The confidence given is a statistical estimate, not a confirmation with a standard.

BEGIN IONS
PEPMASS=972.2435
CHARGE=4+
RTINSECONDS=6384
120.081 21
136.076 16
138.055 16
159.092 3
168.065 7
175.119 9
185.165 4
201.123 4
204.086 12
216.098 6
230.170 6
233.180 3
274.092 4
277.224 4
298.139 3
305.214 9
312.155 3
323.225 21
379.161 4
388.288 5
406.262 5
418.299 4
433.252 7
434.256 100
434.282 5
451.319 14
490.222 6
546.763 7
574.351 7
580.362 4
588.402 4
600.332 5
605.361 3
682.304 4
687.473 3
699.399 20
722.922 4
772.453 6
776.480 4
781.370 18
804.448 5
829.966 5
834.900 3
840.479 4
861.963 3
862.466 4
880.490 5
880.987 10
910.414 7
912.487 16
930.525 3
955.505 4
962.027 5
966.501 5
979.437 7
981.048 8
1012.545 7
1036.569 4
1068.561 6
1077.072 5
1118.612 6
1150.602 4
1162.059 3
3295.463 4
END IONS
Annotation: 451.319 -> y1, 580.362 -> y2, 840.479 -> y4, 955.505 -> y5, 722.922 -> y7++, 804.448 -> y8++, 861.963 -> y9++, 912.487 -> y10++, 962.027 -> y11++, 1012.545 -> y12++, 434.256 -> b1, 682.304 -> b3, 781.370 -> b4, 910.414 -> b5, 776.480 -> y4-CH4SO, 772.453 -> y8-CH4SO++, 829.966 -> y9-CH4SO++, 880.490 -> y10-CH4SO++, 979.437 -> b6-H2O, 406.262 -> a1, 201.123 -> internal SL, 216.098 -> internal SQ, 379.161 -> internal SQY, 605.361 -> internal GK[+304.2071]D, 120.081 -> imm F, 136.076 -> imm Y, 305.214 -> whole tag, 862.466 -> y9++ iso1, 880.987 -> y10-CH4SO++ iso1
Best hit: [+304.2071]-EPC[+47.9847]VESLVSQYFQTVTDYGK[+304.2071]DLM[+15.9949]EK[+304.2071] [fairly confident]
Chemical formula: C152[13C]21H272N32[15N]6O57S2 | Calculated mass: 3884.9522 Da | Precursor mass error: -1.9 ppm | Intensity explained: 58% | Backbone bonds with an ion: 14 of 24 | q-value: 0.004 | Order not fixed by the main ion series: P2-C3, S6-Q13, G19-K20, L22-M23

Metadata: The sample originates from Homo sapiens. The protease here was trypsin. Tandem mass spectra were obtained on Orbitrap Exploris 480 by means of HCD fragmentation.